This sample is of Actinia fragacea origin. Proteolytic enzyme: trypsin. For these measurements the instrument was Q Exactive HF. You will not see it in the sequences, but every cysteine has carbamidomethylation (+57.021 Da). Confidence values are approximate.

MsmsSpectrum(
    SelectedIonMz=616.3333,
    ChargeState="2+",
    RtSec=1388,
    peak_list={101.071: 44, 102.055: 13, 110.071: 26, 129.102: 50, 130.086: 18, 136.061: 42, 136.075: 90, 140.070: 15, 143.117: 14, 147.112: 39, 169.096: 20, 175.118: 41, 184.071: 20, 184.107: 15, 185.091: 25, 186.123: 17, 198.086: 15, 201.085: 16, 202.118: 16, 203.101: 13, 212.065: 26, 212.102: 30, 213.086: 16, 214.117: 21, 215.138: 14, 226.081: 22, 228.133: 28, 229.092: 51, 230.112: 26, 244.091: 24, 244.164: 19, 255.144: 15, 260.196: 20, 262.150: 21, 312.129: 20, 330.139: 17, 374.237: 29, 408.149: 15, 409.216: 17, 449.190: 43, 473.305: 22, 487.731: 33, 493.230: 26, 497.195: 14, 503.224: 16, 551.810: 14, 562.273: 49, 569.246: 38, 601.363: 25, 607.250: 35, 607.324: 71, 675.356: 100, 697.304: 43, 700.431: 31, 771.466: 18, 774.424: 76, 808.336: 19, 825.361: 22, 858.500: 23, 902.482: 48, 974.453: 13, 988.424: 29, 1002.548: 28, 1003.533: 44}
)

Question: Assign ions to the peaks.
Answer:
y1 +K	147.11
y2 +L	260.20
y3 +N	374.24
y4 +V	473.31
y5 +Q	601.36
y6 +V	700.43
y7 +A	771.47
y8 +S	858.50
y10 +GS	1002.55
b2 +QT	230.11
y1-H2O	129.10
y1-NH3	130.09
b2-H2O	212.10
b2-NH3	213.09
a1	101.07
a2	202.12
parent-H2O++	607.32

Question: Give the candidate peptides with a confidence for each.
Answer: QTGSSAVQVNLK [0.99]
Likely interfering peptide: NNTQVLINCR, 2+, precursor 616.31. Ions: y1 175.12, b2 229.09, b3 330.14, y3 449.19, y4 562.27, y5 675.36, y6 774.42, y7 902.48, y8 1003.53